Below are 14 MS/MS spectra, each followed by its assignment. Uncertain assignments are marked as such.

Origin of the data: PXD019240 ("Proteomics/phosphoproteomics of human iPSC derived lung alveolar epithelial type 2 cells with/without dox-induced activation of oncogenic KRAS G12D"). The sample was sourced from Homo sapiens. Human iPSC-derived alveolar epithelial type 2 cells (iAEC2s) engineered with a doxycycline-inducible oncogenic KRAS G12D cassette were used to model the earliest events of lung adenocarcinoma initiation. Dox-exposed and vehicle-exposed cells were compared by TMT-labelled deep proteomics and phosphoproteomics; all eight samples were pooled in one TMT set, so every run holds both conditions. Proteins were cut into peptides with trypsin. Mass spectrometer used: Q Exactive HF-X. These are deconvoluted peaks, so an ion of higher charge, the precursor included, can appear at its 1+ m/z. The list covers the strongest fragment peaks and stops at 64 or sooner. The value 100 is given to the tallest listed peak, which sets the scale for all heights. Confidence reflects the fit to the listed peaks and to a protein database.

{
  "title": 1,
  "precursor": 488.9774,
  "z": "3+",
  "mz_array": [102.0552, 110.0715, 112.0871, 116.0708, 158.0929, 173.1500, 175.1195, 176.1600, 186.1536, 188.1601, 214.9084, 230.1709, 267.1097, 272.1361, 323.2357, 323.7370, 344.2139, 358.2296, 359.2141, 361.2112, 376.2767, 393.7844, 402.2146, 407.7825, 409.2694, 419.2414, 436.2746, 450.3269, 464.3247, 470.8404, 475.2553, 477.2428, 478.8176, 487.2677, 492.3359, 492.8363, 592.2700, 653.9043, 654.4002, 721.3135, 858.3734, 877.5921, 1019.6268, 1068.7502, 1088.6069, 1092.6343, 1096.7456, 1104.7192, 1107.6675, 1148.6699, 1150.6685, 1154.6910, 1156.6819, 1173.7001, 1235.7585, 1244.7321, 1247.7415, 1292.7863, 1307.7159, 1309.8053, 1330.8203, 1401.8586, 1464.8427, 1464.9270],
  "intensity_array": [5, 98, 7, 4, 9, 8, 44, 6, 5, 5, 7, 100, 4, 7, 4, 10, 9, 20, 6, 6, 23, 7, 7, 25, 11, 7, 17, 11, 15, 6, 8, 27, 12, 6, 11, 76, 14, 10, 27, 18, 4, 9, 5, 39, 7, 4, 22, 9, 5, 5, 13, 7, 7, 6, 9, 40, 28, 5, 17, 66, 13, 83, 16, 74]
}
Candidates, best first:
#1 (tmt)-MNISGK(tmt)K(tmt) (90%)
Bonds covered: 4 of 6
Measured neutral mass: 1463.910 Da
Assignments: [(230.1709, "tag ion"), (361.2112, "b1"), (376.2767, "y1"), (475.2553, "b2"), (877.5921, "y4"), (1104.7192, "y6"), (1464.9270, "p")]

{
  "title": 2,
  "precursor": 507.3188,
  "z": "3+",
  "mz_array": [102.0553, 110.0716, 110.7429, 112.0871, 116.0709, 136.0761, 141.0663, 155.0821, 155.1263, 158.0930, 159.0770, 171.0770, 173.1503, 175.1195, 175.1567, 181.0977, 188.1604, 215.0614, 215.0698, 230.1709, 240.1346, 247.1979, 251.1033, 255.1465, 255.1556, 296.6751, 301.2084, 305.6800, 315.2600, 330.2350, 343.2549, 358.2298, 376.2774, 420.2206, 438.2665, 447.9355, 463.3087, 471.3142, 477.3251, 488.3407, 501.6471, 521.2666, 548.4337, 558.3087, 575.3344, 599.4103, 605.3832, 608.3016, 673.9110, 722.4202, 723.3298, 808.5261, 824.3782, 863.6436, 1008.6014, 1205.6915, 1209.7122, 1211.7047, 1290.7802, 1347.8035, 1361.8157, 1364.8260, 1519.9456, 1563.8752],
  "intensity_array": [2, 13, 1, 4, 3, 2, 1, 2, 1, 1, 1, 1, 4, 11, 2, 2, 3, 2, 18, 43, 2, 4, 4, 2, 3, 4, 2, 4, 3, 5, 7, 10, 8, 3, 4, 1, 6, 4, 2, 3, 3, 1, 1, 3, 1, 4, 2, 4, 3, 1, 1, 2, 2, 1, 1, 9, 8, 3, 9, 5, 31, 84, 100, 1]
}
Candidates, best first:
#1 (tmt)-QAEK(tmt)QTK(tmt) (90%)
Bonds covered: 5 of 6
Measured neutral mass: 1518.935 Da
Assignments: [(102.0553, "immonium E"), (230.1709, "tag ion"), (330.2350, "a1"), (358.2298, "b1"), (376.2774, "y1"), (477.3251, "y2"), (501.6471, "p-NH3³⁺"), (558.3087, "b3"), (605.3832, "y3"), (1519.9456, "p")]

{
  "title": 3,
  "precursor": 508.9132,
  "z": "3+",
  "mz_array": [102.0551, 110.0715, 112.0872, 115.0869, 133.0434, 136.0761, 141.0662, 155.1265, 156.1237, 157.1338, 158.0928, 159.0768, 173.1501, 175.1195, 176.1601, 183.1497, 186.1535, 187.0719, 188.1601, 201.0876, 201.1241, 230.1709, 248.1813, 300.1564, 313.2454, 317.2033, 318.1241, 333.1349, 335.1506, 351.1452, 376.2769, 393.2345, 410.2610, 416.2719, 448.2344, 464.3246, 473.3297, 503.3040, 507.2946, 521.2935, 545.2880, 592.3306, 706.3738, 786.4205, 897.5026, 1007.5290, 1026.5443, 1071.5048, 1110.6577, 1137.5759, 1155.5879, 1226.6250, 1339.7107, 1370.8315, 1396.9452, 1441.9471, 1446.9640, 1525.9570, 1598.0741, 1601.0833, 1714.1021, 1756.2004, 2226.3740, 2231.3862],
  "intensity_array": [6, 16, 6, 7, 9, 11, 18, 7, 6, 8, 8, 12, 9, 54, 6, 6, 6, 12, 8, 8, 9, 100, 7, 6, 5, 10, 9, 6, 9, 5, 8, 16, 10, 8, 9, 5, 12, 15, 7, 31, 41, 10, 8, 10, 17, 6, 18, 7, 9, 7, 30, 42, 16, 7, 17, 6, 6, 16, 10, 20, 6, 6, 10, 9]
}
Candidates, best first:
#1 (tmt)-YQANNC(cam)PIC(cam)R (99%)
Bonds covered: 8 of 9
Measured neutral mass: 1523.718 Da
Assignments: [(112.0872, "immonium R-NH3"), (133.0434, "immonium C(cam)"), (136.0761, "immonium Y"), (158.0928, "y1-NH3"), (175.1195, "y1"), (230.1709, "tag ion"), (318.1241, "y2-NH3"), (335.1506, "y2"), (393.2345, "b1"), (448.2344, "y3"), (521.2935, "b2"), (545.2880, "y4"), (592.3306, "b3"), (706.3738, "b4")]

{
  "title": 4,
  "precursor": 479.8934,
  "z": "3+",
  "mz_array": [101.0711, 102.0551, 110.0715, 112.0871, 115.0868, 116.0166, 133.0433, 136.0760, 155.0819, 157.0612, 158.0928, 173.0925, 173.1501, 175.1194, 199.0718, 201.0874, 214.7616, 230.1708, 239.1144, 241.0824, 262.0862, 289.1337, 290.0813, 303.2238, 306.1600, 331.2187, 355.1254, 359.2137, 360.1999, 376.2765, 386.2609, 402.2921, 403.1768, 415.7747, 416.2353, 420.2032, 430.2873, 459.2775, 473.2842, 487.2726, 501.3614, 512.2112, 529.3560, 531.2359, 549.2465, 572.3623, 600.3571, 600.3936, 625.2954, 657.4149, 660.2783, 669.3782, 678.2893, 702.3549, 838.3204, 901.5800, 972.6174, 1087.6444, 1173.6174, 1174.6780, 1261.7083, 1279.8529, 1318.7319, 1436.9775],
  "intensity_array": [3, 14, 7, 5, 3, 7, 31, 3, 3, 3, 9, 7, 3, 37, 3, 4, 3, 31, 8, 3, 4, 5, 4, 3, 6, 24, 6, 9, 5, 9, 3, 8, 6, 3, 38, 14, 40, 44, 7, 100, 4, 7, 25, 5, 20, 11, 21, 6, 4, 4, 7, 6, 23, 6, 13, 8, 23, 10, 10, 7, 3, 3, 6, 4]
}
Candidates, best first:
#1 (tmt)-EGALC(cam)EENMR (99%)
Bonds covered: 9 of 9
Measured neutral mass: 1436.658 Da
Assignments: [(102.0551, "immonium E"), (112.0871, "immonium R-NH3"), (133.0433, "immonium C(cam)"), (158.0928, "y1-NH3"), (175.1194, "y1"), (230.1708, "tag ion"), (262.0862, "internal C(cam)E-CO"), (289.1337, "y2-NH3"), (290.0813, "internal C(cam)E"), (306.1600, "y2"), (331.2187, "a1"), (359.2137, "b1"), (403.1768, "y3-NH3"), (416.2353, "b2"), (420.2032, "y3"), (459.2775, "a3"), (487.2726, "b3"), (531.2359, "y4-H2O"), (549.2465, "y4"), (572.3623, "a4"), (600.3571, "b4"), (660.2783, "y5-H2O"), (678.2893, "y5"), (838.3204, "y6")]

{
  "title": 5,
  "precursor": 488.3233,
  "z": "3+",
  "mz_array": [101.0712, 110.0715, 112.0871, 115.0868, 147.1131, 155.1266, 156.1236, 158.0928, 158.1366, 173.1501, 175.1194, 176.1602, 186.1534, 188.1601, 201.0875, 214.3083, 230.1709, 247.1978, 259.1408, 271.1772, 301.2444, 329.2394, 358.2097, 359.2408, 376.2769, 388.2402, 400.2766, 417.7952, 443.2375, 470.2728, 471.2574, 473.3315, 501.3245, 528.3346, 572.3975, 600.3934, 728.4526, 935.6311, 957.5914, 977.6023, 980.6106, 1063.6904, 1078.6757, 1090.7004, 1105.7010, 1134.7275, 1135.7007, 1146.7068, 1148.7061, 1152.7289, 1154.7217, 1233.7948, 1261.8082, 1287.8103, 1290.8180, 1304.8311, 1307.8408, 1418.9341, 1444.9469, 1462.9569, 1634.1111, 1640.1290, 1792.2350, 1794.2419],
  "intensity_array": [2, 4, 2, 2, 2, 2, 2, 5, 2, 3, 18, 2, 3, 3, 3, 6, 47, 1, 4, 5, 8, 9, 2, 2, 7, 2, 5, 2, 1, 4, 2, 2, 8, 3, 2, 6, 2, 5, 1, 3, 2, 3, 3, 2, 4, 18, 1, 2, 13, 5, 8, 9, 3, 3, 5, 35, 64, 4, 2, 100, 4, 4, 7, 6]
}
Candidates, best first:
#1 (tmt)-VAQTTK(tmt)K(tmt) (90%)
Bonds covered: 5 of 6
Measured neutral mass: 1461.948 Da
Assignments: [(101.0712, "immonium Q"), (230.1709, "tag ion"), (301.2444, "a1"), (329.2394, "b1"), (376.2769, "y1"), (400.2766, "b2"), (417.7952, "y3²⁺"), (528.3346, "b3"), (935.6311, "y4"), (1063.6904, "y5"), (1134.7275, "y6"), (1462.9569, "p")]

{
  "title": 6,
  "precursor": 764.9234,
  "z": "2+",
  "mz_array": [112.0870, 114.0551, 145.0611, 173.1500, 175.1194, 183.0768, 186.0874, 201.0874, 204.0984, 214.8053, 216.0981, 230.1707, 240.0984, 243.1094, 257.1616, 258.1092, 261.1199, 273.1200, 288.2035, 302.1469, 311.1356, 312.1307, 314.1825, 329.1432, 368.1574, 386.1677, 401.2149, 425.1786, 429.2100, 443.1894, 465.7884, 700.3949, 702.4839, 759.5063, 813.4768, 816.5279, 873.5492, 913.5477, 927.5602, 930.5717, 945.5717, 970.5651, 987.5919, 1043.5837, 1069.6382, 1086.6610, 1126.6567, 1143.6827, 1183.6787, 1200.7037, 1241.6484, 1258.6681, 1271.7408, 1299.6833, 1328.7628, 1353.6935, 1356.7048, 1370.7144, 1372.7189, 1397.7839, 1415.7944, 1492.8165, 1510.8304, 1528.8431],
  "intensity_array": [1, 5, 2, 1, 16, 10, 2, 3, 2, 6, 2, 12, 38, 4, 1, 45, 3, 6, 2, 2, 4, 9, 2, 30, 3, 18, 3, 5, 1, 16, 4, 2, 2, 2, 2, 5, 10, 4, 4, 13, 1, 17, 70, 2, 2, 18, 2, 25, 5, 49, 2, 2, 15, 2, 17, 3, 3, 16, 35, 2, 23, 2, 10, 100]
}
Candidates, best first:
#1 (ac)-ASGAGGVGGGGGGK(tmt)IR (99%)
Bonds covered: 14 of 15
Measured neutral mass: 1527.832 Da
Assignments: [(112.0870, "immonium R-NH3"), (114.0551, "b1"), (145.0611, "internal SG"), (175.1194, "y1"), (183.0768, "b2-H2O"), (186.0874, "internal GAG"), (201.0874, "b2"), (216.0981, "internal SGA"), (230.1707, "tag ion"), (240.0984, "b3-H2O"), (243.1094, "internal GAGG"), (258.1092, "b3"), (273.1200, "internal SGAG"), (288.2035, "y2"), (311.1356, "b4-H2O"), (329.1432, "b4"), (368.1574, "b5-H2O"), (386.1677, "b5"), (425.1786, "b6-H2O"), (443.1894, "b6"), (465.7884, "y8²⁺"), (702.4839, "y4"), (759.5063, "y5"), (816.5279, "y6"), (873.5492, "y7"), (913.5477, "y8-NH3"), (930.5717, "y8"), (970.5651, "y9-NH3"), (987.5919, "y9"), (1069.6382, "y10-NH3"), (1086.6610, "y10"), (1126.6567, "y11-NH3"), (1143.6827, "y11"), (1183.6787, "y12-NH3"), (1200.7037, "y12"), (1241.6484, "b14"), (1271.7408, "y13"), (1328.7628, "y14"), (1397.7839, "y15-H2O"), (1415.7944, "y15"), (1528.8431, "p")]

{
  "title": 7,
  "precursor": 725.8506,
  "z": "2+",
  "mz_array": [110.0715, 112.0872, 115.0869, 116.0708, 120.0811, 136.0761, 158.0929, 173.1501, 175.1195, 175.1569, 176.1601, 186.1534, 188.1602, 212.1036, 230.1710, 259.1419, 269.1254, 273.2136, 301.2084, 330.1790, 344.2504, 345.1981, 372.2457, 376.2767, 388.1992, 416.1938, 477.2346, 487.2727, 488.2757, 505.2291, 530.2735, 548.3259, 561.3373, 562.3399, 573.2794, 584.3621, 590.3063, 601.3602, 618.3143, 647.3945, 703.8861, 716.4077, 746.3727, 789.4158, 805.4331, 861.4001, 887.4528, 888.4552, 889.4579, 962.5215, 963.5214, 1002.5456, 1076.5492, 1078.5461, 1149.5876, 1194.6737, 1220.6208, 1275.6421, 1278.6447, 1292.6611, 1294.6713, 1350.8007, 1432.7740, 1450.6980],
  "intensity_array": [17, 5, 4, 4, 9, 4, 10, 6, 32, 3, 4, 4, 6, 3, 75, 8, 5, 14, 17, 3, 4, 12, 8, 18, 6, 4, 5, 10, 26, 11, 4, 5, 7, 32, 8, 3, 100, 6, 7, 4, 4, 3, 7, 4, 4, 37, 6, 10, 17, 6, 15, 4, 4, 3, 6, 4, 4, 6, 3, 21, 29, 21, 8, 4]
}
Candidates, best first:
#1 (tmt)-DC(cam)LQDPGGGFR (98%)
Bonds covered: 6 of 10
Measured neutral mass: 1449.687 Da
Assignments: [(112.0872, "immonium R-NH3"), (120.0811, "immonium F"), (158.0929, "y1-NH3"), (175.1195, "y1"), (212.1036, "internal PGG"), (230.1710, "tag ion"), (269.1254, "internal PGGG"), (345.1981, "b1"), (416.1938, "internal PGGGF"), (477.2346, "a2"), (505.2291, "b2"), (573.2794, "y6-NH3"), (590.3063, "y6"), (618.3143, "b3"), (746.3727, "b4"), (861.4001, "b5"), (1450.6980, "p")]

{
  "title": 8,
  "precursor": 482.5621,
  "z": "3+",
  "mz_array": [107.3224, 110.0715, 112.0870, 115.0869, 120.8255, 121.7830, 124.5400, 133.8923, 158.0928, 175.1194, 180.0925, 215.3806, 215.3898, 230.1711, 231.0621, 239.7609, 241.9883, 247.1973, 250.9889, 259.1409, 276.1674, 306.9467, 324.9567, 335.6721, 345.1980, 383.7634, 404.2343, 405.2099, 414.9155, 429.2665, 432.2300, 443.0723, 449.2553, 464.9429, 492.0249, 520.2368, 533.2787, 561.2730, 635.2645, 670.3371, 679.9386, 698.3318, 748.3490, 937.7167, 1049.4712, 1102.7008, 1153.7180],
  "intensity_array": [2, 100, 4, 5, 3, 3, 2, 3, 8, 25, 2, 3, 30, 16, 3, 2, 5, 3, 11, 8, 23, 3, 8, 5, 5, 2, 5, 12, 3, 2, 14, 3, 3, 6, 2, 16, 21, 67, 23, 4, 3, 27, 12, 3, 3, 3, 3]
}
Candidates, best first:
#1 (tmt)-DSEHIDDETR (99%)
Bonds covered: 9 of 9
Measured neutral mass: 1444.664 Da
Assignments: [(110.0715, "immonium H"), (112.0870, "immonium R-NH3"), (158.0928, "y1-NH3"), (175.1194, "y1"), (230.1711, "tag ion"), (231.0621, "internal DD"), (259.1409, "y2-NH3"), (276.1674, "y2"), (345.1980, "b1"), (404.2343, "a2"), (405.2099, "y3"), (432.2300, "b2"), (520.2368, "y4"), (533.2787, "a3"), (561.2730, "b3"), (635.2645, "y5"), (670.3371, "a4"), (698.3318, "b4"), (748.3490, "y6")]

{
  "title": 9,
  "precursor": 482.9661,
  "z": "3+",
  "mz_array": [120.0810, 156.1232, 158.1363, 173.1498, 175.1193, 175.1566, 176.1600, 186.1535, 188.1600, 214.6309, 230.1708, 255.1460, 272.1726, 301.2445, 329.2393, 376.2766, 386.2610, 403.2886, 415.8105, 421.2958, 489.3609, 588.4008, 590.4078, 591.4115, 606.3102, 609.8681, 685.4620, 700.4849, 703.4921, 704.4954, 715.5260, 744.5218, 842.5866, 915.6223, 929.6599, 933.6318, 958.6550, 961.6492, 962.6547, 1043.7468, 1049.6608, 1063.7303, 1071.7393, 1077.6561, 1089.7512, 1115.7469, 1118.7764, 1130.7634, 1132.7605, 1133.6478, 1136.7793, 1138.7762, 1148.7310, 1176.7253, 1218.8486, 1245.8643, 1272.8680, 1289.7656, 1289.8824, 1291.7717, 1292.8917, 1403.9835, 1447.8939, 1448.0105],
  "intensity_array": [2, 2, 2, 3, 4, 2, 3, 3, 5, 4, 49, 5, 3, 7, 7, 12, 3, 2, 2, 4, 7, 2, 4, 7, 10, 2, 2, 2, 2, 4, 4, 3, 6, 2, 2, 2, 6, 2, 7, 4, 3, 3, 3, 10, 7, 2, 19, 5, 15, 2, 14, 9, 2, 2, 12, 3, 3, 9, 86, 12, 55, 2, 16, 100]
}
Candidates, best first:
#1 (tmt)-GGFDIK(tmt)VPR (90%)
Bonds covered: 3 of 8
Measured neutral mass: 1445.876 Da
Assignments: [(120.0810, "immonium F"), (175.1193, "y1"), (230.1708, "tag ion"), (255.1460, "y2-NH3"), (272.1726, "y2"), (421.2958, "y5²⁺"), (606.3102, "b4")]

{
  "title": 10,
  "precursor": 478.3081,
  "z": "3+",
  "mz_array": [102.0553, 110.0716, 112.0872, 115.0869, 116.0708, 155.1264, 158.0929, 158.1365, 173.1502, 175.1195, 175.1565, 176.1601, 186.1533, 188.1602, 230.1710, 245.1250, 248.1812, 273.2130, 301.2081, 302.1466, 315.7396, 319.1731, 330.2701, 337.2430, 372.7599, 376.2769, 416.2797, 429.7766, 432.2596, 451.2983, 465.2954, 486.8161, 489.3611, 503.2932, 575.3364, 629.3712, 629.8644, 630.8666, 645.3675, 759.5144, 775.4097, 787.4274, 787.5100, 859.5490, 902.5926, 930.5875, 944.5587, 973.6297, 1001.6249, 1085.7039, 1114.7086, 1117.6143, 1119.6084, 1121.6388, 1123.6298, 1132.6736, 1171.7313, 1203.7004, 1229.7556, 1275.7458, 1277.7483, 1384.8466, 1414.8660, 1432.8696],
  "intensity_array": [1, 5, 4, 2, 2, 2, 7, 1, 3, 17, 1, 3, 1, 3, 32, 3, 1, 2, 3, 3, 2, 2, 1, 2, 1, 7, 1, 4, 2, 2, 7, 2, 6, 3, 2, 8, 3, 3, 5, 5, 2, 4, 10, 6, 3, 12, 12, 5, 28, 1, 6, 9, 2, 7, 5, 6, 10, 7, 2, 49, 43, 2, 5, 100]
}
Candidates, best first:
#1 (tmt)-NK(tmt)AGDIK(tmt) (80%)
#2 other (20%)
Measured neutral mass: 1431.902 Da
Assignments: [(230.1710, "tag ion"), (376.2769, "y1"), (489.3611, "y2"), (944.5587, "b5")]

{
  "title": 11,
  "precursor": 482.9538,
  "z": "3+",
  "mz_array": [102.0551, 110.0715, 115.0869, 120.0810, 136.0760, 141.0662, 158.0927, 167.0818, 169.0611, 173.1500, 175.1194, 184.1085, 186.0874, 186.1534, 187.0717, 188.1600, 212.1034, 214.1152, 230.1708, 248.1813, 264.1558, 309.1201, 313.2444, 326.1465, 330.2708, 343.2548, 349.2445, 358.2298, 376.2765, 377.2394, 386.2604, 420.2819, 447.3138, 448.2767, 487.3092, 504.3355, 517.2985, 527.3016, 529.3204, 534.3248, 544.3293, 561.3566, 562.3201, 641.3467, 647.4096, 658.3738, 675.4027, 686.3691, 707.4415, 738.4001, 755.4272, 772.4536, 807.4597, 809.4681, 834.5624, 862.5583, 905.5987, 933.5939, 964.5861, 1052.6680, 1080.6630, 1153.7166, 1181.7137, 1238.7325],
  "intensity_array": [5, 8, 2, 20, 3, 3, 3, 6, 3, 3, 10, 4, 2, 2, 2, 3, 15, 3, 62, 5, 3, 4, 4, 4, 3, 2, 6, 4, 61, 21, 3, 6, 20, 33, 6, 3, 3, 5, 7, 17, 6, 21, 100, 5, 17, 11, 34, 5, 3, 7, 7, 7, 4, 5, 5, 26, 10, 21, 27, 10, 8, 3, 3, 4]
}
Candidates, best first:
#1 (tmt)-FANLPNNAK(tmt) (99%)
Bonds covered: 8 of 8
Measured neutral mass: 1445.840 Da
Assignments: [(120.0810, "immonium F"), (158.0927, "internal AN-CO"), (184.1085, "internal PN-CO"), (186.0874, "internal AN"), (212.1034, "internal PN"), (230.1708, "tag ion"), (326.1465, "internal PNN"), (349.2445, "a1"), (376.2765, "y1"), (377.2394, "b1"), (420.2819, "a2"), (447.3138, "y2"), (448.2767, "b2"), (527.3016, "y8-NH3²⁺"), (534.3248, "a3"), (544.3293, "y3-NH3"), (561.3566, "y3"), (562.3201, "b3"), (647.4096, "a4"), (658.3738, "b4-NH3"), (675.4027, "b4"), (755.4272, "b5-NH3"), (772.4536, "b5")]

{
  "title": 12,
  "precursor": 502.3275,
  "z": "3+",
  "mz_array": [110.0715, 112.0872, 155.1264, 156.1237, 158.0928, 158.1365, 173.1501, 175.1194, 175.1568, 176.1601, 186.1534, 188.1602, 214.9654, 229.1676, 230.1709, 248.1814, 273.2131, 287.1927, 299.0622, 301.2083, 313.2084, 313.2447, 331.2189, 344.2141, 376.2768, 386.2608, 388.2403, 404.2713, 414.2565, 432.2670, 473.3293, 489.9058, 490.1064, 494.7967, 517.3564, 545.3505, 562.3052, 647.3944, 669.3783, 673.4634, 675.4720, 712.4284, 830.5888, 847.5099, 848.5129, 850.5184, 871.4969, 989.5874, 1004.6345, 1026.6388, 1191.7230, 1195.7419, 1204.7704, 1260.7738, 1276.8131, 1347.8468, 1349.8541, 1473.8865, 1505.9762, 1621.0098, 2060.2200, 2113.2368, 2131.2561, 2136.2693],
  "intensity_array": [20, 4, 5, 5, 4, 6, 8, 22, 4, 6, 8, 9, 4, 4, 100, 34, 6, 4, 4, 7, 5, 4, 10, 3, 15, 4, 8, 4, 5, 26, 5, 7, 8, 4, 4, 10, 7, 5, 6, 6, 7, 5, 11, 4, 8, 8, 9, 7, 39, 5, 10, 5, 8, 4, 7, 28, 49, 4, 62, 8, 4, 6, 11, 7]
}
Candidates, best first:
#1 (tmt)-ASSSLPK(tmt)K(tmt) (90%)
Bonds covered: 5 of 7
Measured neutral mass: 1503.961 Da
Assignments: [(230.1709, "tag ion"), (273.2131, "a1"), (301.2083, "b1"), (376.2768, "y1"), (388.2403, "b2"), (562.3052, "b4"), (830.5888, "y3"), (1204.7704, "y7")]

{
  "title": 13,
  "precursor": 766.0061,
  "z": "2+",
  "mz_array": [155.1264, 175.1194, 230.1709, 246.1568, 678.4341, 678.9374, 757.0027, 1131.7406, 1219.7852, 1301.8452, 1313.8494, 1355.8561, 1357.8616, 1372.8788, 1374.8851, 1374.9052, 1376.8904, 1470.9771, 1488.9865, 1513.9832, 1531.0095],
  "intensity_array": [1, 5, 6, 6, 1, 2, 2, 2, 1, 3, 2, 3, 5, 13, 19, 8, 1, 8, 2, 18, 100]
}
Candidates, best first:
#1 (tmt)-GLGK(tmt)GGAK(tmt)R (90%)
Bonds covered: 2 of 8
Measured neutral mass: 1529.998 Da
Assignments: [(175.1194, "y1"), (230.1709, "tag ion"), (678.9374, "b8²⁺"), (757.0027, "p-H2O²⁺"), (1131.7406, "y7"), (1531.0095, "p")]

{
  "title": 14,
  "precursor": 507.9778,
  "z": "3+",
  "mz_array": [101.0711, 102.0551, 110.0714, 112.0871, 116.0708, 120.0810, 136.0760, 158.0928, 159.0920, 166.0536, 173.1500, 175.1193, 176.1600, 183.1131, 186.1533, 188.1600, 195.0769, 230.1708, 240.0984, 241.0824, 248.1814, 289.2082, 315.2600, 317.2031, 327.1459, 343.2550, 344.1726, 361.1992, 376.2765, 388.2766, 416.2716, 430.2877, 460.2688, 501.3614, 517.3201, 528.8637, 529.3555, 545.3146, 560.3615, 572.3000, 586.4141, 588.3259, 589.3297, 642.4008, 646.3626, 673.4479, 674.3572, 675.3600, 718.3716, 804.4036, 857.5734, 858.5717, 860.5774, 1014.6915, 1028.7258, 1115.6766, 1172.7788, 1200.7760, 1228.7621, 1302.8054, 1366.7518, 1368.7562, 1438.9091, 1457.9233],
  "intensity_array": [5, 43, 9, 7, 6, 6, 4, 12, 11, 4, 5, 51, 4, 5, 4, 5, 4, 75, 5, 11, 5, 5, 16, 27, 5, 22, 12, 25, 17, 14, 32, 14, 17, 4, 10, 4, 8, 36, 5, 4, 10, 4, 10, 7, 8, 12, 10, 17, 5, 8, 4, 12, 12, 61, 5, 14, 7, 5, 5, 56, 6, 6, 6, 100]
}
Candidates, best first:
#1 (tmt)-ISVLGK(tmt)GSM(ox)R (90%)
Bonds covered: 6 of 9
Measured neutral mass: 1520.912 Da
Assignments: [(112.0871, "immonium R-NH3"), (158.0928, "y1-NH3"), (175.1193, "y1"), (230.1708, "tag ion"), (315.2600, "a1"), (343.2550, "b1"), (430.2877, "b2"), (501.3614, "a3"), (528.8637, "b6²⁺"), (529.3555, "b3"), (1115.6766, "y9-CH4SO"), (1172.7788, "a8"), (1200.7760, "b8")]